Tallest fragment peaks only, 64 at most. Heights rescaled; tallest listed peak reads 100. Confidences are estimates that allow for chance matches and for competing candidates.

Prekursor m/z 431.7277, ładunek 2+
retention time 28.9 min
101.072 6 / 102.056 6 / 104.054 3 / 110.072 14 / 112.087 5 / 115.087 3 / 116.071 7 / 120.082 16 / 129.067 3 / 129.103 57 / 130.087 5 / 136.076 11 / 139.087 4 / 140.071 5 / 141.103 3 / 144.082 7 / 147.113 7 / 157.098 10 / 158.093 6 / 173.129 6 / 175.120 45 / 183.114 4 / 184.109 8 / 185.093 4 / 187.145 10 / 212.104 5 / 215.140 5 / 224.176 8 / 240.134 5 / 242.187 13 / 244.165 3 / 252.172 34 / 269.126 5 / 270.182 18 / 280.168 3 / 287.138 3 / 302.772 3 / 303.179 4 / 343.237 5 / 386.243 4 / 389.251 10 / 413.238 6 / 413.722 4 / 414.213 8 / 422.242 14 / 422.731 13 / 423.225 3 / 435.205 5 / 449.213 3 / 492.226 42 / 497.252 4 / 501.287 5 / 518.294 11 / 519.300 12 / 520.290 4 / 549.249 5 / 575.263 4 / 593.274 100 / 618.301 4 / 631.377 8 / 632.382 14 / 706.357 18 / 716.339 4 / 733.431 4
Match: (fo)-KLTGMER [more likely than not, 80%]; alternatively K(fo)LTGMER [less likely, 10%]
Positional isomers that this scan does not fully resolve.
Precursor neutral mass: 861.441 Da
What each peak is (first sequence): 102.06 immonium E | 104.05 immonium M | 112.09 immonium R-NH3 | 129.10 a1 | 157.10 b1 | 158.09 y1-NH3 | 175.12 y1 | 187.15 int(LT-CO) | 215.14 int(LT) | 242.19 a2 | 252.17 b2-H2O | 270.18 b2 | 287.14 y2-NH3 | 343.24 a3 | 435.21 y3 | 492.23 y4 | 575.26 y5-H2O | 593.27 y5 | 706.36 y6

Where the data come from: Organisms in this study: Mus musculus and Rattus norvegicus. Digest: trypsin. The technique used to fragment the peptides was HCD.